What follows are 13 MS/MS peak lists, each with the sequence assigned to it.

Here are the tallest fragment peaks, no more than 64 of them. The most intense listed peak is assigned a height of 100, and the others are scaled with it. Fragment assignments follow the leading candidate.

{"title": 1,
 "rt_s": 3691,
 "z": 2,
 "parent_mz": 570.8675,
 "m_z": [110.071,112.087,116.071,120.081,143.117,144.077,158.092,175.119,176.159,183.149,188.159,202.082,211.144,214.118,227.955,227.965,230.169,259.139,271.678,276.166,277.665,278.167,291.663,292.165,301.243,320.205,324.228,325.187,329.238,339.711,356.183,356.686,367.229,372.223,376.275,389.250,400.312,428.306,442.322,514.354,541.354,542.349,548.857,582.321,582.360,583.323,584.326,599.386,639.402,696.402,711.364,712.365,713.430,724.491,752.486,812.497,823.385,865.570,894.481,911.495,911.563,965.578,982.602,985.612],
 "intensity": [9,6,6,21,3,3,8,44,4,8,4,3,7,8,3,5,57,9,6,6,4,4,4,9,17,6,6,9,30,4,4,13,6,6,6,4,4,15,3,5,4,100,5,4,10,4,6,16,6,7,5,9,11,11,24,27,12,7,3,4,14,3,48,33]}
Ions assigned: 175.119 -> y1, 276.166 -> y2, 389.250 -> y3, 599.386 -> y5, 713.430 -> y6, 812.497 -> y7, 329.238 -> b1, 428.306 -> b2, 542.349 -> b3, 639.402 -> b4, 752.486 -> b5, 865.570 -> b6, 158.092 -> y1-17, 259.139 -> y2-17, 372.223 -> y3-17, 582.360 -> y5-17, 696.402 -> y6-17, 301.243 -> a1, 400.312 -> a2, 514.354 -> a3, 724.491 -> a5, 183.149 -> internal PL-28, 211.144 -> internal PL, 214.118 -> internal VN, 324.228 -> internal PLL, 325.187 -> internal NPL, 112.087 -> imm. R-17, 230.169 -> intact tag
Top hit: [TMT6plex]-VVNPLLTR 99%

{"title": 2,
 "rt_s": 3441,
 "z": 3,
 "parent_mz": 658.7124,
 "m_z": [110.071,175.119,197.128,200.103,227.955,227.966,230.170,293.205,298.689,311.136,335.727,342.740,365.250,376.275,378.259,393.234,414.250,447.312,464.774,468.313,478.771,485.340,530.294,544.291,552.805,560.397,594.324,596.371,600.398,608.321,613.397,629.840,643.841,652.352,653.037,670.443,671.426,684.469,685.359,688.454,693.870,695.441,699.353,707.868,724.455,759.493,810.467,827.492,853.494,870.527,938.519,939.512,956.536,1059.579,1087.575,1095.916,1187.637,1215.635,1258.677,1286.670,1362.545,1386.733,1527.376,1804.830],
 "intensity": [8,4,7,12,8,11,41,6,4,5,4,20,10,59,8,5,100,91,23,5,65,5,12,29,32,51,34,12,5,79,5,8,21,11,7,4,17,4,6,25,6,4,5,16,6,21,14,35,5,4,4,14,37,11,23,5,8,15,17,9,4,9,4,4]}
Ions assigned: 376.275 -> y1, 447.312 -> y2, 560.397 -> y3, 688.454 -> y4, 759.493 -> y5, 485.340 -> b2, 613.397 -> b3, 827.492 -> b5, 414.250 -> b5^2+, 956.536 -> b6, 478.771 -> b6^2+, 1087.575 -> b7, 544.291 -> b7^2+, 1215.635 -> b8, 608.321 -> b8^2+, 1286.670 -> b9, 643.841 -> b9^2+, 707.868 -> b10^2+, 670.443 -> y4-18, 671.426 -> y4-17, 870.527 -> y6-17, 468.313 -> b2-17, 596.371 -> b3-17, 298.689 -> b3-17^2+, 695.441 -> b4-17, 810.467 -> b5-17, 938.519 -> b6-18, 939.512 -> b6-17, 699.353 -> b10-17^2+, 1059.579 -> a7, 1187.637 -> a8, 1258.677 -> a9, 653.037 -> precursor-17^3+, 200.103 -> internal QA, 230.170 -> intact tag
Top hit: [TMT6plex]-RVQVDEMQAQLAK[TMT6plex] 99%

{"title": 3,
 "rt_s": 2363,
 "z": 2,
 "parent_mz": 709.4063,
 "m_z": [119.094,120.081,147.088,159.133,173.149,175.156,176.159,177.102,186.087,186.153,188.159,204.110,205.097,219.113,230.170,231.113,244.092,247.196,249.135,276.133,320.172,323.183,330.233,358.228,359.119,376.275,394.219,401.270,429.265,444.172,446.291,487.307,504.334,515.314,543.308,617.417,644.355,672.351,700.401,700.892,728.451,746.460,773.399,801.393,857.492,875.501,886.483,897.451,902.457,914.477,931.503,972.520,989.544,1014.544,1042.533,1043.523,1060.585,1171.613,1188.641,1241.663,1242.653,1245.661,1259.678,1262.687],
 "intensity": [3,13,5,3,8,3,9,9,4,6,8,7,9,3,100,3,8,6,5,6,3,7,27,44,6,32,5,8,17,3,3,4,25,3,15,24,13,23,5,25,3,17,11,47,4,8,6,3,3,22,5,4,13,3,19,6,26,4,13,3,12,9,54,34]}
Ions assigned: 376.275 -> y1, 504.334 -> y2, 617.417 -> y3, 746.460 -> y4, 875.501 -> y5, 989.544 -> y6, 1060.585 -> y7, 358.228 -> b1, 429.265 -> b2, 543.308 -> b3, 672.351 -> b4, 801.393 -> b5, 914.477 -> b6, 1042.533 -> b7, 487.307 -> y2-17, 728.451 -> y4-18, 857.492 -> y5-18, 972.520 -> y6-17, 897.451 -> b6-17, 330.233 -> a1, 401.270 -> a2, 515.314 -> a3, 644.355 -> a4, 773.399 -> a5, 886.483 -> a6, 1014.544 -> a7, 700.401 -> precursor-18^2+, 700.892 -> precursor-17^2+, 186.087 -> internal AN, 244.092 -> internal NE, 444.172 -> internal ANEE, 230.170 -> intact tag
Top hit: [TMT6plex]-QANEELQK[TMT6plex] 99%

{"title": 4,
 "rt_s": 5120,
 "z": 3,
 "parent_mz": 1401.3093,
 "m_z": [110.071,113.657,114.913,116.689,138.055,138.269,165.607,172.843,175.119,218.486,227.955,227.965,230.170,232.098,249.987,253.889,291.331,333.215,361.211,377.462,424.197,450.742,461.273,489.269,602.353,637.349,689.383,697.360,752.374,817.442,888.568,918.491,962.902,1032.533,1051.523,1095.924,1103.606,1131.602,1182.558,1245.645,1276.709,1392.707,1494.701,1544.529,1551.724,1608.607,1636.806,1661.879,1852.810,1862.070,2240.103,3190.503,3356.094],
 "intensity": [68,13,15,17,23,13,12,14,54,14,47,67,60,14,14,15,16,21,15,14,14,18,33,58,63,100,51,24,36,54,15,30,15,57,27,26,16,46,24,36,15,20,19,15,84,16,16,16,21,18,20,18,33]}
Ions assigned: 175.119 -> y1, 637.349 -> y5, 752.374 -> y6, 1051.523 -> y9, 1182.558 -> y10, 1494.701 -> y13, 1551.724 -> y14, 1852.810 -> y17, 361.211 -> b1, 489.269 -> b3, 602.353 -> b4, 689.383 -> b5, 817.442 -> b6, 918.491 -> b7, 1032.533 -> b8, 1131.602 -> b9, 1245.645 -> b10, 1392.707 -> b11, 333.215 -> a1, 461.273 -> a3, 1103.606 -> a9, 110.071 -> imm. H, 230.170 -> intact tag
Top hit: [TMT6plex]-MGAISQTNVNFVGSHC[Carbamidomethyl]GC[Carbamidomethyl]SIGEDGPSQMGLEDIAMFR 99%

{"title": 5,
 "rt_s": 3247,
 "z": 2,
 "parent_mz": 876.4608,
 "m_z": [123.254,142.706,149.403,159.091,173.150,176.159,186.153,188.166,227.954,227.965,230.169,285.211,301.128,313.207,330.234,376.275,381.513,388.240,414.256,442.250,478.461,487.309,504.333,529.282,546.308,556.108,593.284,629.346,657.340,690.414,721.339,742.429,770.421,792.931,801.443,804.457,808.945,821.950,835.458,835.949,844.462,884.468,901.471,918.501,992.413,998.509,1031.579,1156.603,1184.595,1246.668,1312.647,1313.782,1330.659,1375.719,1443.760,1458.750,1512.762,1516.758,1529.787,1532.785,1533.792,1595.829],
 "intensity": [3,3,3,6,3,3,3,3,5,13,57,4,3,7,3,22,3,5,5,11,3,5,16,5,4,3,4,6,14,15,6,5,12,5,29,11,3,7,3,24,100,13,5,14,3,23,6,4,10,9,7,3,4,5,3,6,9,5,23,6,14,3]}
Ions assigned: 376.275 -> y1, 504.333 -> y2, 690.414 -> y3, 804.457 -> y4, 918.501 -> y5, 1031.579 -> y6, 1246.668 -> y8, 1375.719 -> y9, 593.284 -> b3, 721.339 -> b4, 487.309 -> y2-17, 901.471 -> y5-17, 442.250 -> b2-64, 529.282 -> b3-64, 657.340 -> b4-64, 770.421 -> b5-64, 884.468 -> b6-64, 998.509 -> b7-64, 1184.595 -> b8-64, 1312.647 -> b9-64, 844.462 -> precursor-64^2+, 159.091 -> imm. W, 230.169 -> intact tag
Top hit: [TMT6plex]-M[Oxidation]ESQLNNWQK[TMT6plex] 99%

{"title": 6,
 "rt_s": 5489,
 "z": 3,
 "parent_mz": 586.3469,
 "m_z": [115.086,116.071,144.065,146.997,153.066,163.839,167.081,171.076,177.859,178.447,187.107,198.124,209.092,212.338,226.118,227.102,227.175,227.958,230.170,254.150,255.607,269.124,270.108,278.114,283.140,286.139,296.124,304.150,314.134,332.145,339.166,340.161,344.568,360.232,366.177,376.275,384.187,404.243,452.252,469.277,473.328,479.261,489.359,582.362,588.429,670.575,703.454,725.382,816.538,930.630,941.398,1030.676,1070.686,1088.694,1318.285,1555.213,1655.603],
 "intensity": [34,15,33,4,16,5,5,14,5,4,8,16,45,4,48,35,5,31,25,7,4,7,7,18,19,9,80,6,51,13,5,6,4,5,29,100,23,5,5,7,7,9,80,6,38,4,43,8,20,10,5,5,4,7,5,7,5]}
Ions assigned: 376.275 -> y1, 489.359 -> y2, 588.429 -> y3, 703.454 -> y4, 816.538 -> y5, 1030.676 -> y7, 144.065 -> b1, 332.145 -> b3, 227.102 -> b2-18, 314.134 -> b3-18, 116.071 -> a1, 304.150 -> a3, 198.124 -> internal PQ-28, 226.118 -> internal PQ, 227.175 -> internal LL, 283.140 -> internal PQG, 384.187 -> internal PQGT, 230.170 -> intact tag
Top hit: [Acetyl]-TTSIPQGTLLDVLK[TMT6plex] 99%

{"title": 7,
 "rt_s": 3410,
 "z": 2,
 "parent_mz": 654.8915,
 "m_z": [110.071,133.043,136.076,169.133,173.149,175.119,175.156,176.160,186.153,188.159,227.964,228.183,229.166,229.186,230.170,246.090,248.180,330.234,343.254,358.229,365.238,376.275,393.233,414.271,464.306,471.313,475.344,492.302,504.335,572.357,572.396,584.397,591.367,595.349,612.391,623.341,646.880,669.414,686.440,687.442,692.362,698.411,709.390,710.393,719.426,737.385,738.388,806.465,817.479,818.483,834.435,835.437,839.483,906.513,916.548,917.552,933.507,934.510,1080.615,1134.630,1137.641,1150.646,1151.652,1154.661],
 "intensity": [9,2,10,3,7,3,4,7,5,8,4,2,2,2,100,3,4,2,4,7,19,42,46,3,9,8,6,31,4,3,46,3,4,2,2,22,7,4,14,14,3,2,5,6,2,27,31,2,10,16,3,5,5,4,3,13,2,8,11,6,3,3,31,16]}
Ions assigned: 376.275 -> y1, 475.344 -> y2, 572.396 -> y3, 686.440 -> y4, 817.479 -> y5, 916.548 -> y6, 393.233 -> b1, 492.302 -> b2, 623.341 -> b3, 737.385 -> b4, 834.435 -> b5, 933.507 -> b6, 669.414 -> y4-17, 365.238 -> a1, 464.306 -> a2, 595.349 -> a3, 709.390 -> a4, 246.090 -> internal MN, 136.076 -> imm. Y, 230.170 -> intact tag
Top hit: [TMT6plex]-YVMNPVK[TMT6plex] 99%

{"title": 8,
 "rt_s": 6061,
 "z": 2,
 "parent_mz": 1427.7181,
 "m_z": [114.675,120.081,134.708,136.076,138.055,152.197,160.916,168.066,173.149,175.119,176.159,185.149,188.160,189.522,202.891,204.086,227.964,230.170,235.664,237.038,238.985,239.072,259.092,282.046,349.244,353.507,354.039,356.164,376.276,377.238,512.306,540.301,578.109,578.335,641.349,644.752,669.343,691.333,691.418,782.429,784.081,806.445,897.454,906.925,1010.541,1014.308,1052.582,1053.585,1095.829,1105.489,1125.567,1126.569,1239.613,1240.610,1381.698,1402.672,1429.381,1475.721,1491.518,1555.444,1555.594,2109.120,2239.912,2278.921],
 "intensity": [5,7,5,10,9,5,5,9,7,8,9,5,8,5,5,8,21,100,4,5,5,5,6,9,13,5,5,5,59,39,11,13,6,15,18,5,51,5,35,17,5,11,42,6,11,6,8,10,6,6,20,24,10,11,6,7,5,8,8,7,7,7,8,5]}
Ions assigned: 376.276 -> y1, 578.335 -> y3, 691.418 -> y4, 806.445 -> y5, 1052.582 -> y7, 1381.698 -> y10, 377.238 -> b1, 540.301 -> b2, 669.343 -> b3, 782.429 -> b4, 897.454 -> b5, 1010.541 -> b6, 1125.567 -> b7, 1239.613 -> b8, 1402.672 -> b9, 349.244 -> a1, 512.306 -> a2, 641.349 -> a3, 259.092 -> internal EE, 120.081 -> imm. F, 136.076 -> imm. Y, 230.170 -> intact tag, 1053.585 -> y7 iso1, 1126.569 -> b7 iso1, 1240.610 -> b8 iso1
Top hit: [TMT6plex]-FYEIDLDNYAAEEFVDLSDK[TMT6plex] 90%

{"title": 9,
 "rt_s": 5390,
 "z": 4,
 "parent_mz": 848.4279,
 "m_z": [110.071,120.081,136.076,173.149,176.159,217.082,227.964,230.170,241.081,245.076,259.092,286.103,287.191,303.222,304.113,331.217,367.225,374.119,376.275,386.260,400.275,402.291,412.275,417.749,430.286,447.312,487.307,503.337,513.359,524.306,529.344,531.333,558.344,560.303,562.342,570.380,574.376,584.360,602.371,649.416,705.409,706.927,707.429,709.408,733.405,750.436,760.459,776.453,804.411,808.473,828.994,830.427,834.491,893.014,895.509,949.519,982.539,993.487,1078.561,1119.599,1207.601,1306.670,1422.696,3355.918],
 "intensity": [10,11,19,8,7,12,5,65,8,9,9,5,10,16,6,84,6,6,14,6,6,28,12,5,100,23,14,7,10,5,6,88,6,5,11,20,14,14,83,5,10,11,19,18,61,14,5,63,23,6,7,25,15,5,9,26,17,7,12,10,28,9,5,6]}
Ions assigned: 376.275 -> y1, 447.312 -> y2, 562.342 -> y3, 709.408 -> y4, 808.473 -> y5, 895.509 -> y6, 982.539 -> y7, 1119.599 -> y8, 560.303 -> y8^2+, 1422.696 -> y11, 993.487 -> y16^2+, 287.191 -> b1, 400.275 -> b2, 513.359 -> b3, 570.380 -> b4, 834.491 -> b6, 949.519 -> b7, 1078.561 -> b8, 1207.601 -> b9, 1306.670 -> b10, 430.286 -> y2-17, 286.103 -> internal STD-18, 304.113 -> internal STD, 374.119 -> internal DEE, 110.071 -> imm. H, 120.081 -> imm. F, 136.076 -> imm. Y, 230.170 -> intact tag
Top hit: [TMT6plex]-GILGYTDEEVVSTDFLSDTHSSVFDAK[TMT6plex] 99%

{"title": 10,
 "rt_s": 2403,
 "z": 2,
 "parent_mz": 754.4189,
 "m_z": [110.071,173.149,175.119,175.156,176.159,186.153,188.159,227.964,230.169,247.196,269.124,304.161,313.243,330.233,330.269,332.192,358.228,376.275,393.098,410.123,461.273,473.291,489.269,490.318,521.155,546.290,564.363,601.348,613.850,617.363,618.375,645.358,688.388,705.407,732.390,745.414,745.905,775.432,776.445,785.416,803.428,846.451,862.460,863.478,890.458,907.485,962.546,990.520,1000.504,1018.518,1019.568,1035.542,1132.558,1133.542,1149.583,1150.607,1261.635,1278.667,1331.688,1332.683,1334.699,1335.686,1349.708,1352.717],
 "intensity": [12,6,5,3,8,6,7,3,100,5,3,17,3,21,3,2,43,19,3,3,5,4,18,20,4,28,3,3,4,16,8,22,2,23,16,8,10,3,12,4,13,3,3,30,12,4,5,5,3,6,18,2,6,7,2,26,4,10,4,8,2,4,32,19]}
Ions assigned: 376.275 -> y1, 490.318 -> y2, 618.375 -> y3, 705.407 -> y4, 776.445 -> y5, 863.478 -> y6, 962.546 -> y7, 1019.568 -> y8, 1150.607 -> y9, 358.228 -> b1, 489.269 -> b2, 546.290 -> b3, 645.358 -> b4, 732.390 -> b5, 803.428 -> b6, 890.458 -> b7, 1018.518 -> b8, 1132.558 -> b9, 473.291 -> y2-17, 601.348 -> y3-17, 688.388 -> y4-17, 846.451 -> y6-17, 785.416 -> b6-18, 1000.504 -> b8-18, 330.233 -> a1, 461.273 -> a2, 617.363 -> a4, 775.432 -> a6, 862.460 -> a7, 990.520 -> a8, 745.414 -> precursor-18^2+, 745.905 -> precursor-17^2+, 230.169 -> intact tag
Top hit: [TMT6plex]-QMGVSASQNK[TMT6plex] 99%

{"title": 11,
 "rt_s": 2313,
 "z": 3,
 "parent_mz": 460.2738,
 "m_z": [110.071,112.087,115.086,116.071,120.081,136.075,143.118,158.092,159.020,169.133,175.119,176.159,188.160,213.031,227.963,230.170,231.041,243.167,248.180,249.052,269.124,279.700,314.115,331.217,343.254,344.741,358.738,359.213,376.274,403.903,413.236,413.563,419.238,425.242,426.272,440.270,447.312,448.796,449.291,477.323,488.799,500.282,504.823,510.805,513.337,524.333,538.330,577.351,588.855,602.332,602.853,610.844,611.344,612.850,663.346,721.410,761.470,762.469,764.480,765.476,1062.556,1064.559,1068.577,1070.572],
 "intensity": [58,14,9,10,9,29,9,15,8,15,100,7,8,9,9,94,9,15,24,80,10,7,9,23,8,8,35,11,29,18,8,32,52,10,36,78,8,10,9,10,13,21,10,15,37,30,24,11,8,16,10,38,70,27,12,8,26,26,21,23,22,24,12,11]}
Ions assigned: 175.119 -> y1, 500.282 -> y4, 663.346 -> y5, 510.805 -> y6^2+, 359.213 -> b1, 358.738 -> b2^2+, 440.270 -> b3^2+, 488.799 -> b4^2+, 538.330 -> b5^2+, 602.853 -> b6^2+, 158.092 -> y1-17, 331.217 -> a1, 112.087 -> imm. R-17, 136.075 -> imm. Y, 230.170 -> intact tag
Top hit: [TMT6plex]-EK[TMT6plex]YPVER 99%

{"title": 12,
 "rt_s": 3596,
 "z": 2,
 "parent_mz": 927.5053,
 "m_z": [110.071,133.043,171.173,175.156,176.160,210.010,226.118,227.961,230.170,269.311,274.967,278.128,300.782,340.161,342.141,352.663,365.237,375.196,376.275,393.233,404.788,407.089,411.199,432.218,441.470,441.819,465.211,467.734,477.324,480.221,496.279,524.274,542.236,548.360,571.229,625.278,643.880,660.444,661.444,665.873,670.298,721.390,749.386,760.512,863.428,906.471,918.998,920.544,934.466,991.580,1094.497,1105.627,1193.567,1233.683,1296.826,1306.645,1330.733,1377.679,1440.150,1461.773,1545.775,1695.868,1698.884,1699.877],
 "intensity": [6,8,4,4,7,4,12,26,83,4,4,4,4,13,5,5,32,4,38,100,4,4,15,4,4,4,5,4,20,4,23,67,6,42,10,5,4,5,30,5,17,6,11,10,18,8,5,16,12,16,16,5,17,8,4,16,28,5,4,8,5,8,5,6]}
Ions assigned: 376.275 -> y1, 477.324 -> y2, 548.360 -> y3, 661.444 -> y4, 760.512 -> y5, 920.544 -> y6, 991.580 -> y7, 1105.627 -> y8, 1233.683 -> y9, 1330.733 -> y10, 665.873 -> y10^2+, 1461.773 -> y11, 393.233 -> b1, 524.274 -> b2, 749.386 -> b4, 863.428 -> b5, 934.466 -> b6, 1094.497 -> b7, 1193.567 -> b8, 1306.645 -> b9, 1377.679 -> b10, 365.237 -> a1, 496.279 -> a2, 721.390 -> a4, 906.471 -> a6, 918.998 -> precursor-17^2+, 226.118 -> internal PQ, 340.161 -> internal PQN, 411.199 -> internal PQNA, 571.229 -> internal PQNAC[Carbamidomethyl], 670.298 -> internal PQNAC[Carbamidomethyl]V, 133.043 -> imm. C(cam), 230.170 -> intact tag
Top hit: [TMT6plex]-YMPQNAC[Carbamidomethyl]VIATK[TMT6plex] 99%

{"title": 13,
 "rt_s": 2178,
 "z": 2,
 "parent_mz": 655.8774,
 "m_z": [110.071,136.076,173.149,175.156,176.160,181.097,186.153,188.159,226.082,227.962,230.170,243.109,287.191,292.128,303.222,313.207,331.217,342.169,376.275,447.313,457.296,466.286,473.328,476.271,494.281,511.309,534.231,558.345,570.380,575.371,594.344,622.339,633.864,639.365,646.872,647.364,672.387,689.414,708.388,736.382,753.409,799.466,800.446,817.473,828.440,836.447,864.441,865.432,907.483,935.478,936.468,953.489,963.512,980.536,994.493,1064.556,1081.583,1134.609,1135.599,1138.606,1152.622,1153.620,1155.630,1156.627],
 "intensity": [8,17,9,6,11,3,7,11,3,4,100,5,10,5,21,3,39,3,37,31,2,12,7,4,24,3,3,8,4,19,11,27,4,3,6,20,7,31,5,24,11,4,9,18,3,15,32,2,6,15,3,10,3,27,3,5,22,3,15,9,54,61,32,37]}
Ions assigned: 376.275 -> y1, 447.313 -> y2, 575.371 -> y3, 689.414 -> y4, 817.473 -> y5, 980.536 -> y6, 331.217 -> b1, 494.281 -> b2, 622.339 -> b3, 736.382 -> b4, 864.441 -> b5, 935.478 -> b6, 558.345 -> y3-17, 672.387 -> y4-17, 800.446 -> y5-17, 963.512 -> y6-17, 476.271 -> b2-18, 303.222 -> a1, 466.286 -> a2, 594.344 -> a3, 708.388 -> a4, 836.447 -> a5, 907.483 -> a6, 646.872 -> precursor-18^2+, 647.364 -> precursor-17^2+, 243.109 -> internal QN, 292.128 -> internal YQ, 534.231 -> internal YQNQ, 136.076 -> imm. Y, 230.170 -> intact tag
Top hit: [TMT6plex]-TYQNQAK[TMT6plex] 99%

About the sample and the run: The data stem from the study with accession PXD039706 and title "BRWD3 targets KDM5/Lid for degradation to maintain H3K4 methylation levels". This one is from Drosophila melanogaster. The sample: material: embryos; time: 18-24 h after egg laying; extract: anti-HA immunoprecipitation; mixed conditions: BRWD3-HA IP and Oregon-R control IP, 3 replicates each. Protease used: trypsin. Measured on Orbitrap Fusion (HCD).